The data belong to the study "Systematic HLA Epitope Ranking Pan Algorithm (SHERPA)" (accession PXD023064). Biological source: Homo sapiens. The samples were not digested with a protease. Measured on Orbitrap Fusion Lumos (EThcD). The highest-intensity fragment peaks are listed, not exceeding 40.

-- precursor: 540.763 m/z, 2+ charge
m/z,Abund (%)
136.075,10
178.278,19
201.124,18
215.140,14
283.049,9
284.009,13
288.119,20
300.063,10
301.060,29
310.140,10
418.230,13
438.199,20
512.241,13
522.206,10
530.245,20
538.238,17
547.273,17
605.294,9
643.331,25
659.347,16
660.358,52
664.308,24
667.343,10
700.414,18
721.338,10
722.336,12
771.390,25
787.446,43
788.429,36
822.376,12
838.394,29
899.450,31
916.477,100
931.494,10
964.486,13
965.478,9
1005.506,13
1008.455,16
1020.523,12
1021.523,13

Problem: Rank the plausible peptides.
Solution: {"EITGEIQQY": "99%"}

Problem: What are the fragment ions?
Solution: 916.477 (c8) | 660.358 (c6) | 899.450 (b8) | 838.394 (y7) | 643.331 (b6) | 771.390 (b7) | 664.308 (z5) | 530.245 (b5) | 288.119 (TGE internal) | 438.199 (y3) | 547.273 (c5) | 659.347 (c6-H) | 215.140 (a2) | 512.241 (b5-H2O) | 418.230 (c4) | 722.336 (z6+H) | 822.376 (z7) | 310.140 (y2) | 136.075 (imm Y)

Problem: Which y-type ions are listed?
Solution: y2, y3 and y7.

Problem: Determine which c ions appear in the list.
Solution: c4, c5, c6 and c8.

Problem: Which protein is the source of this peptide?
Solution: Son of sevenless homolog 1 (SOS1, Q07889), residues 966 to 974; number of other genes with the same peptide: 1.